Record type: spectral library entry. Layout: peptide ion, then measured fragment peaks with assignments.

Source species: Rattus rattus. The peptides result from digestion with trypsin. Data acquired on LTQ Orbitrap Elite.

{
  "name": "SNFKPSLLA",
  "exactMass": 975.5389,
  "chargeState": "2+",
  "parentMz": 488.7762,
  "ions": [[862.41,999],[774.41,991,"b7"],[747.38,944],[646.33,453],[229.12,323],[844.39,311],[403.17,306],[756.40,270,"b7-H2O"],[201.12,210],[203.14,201,"y2"],[589.31,200],[403.23,191],[661.33,160,"b6"],[298.18,145,"PSL internal"],[349.23,141],[746.42,140,"a7"],[426.27,135,"KPSL internal"],[500.31,115,"y5"],[349.15,109,"b3"],[757.38,108,"b7-NH3"],[628.40,98,"y6"],[573.34,95],[381.25,86],[183.11,84],[643.32,82,"b6-H2O"],[887.50,79,"b8"],[276.17,76],[159.09,75],[157.09,75],[729.39,70],[411.26,69,"PSLL internal"],[185.07,68],[290.15,62],[460.22,62,"b4-NH3"],[739.38,56],[280.16,54,"PSL-H2O internal"],[477.25,44,"b4"],[539.36,42],[686.40,41],[698.35,37],[174.09,36,"a2"],[345.16,33],[167.06,33],[422.70,32],[244.11,28]]
}
Conf.: 99%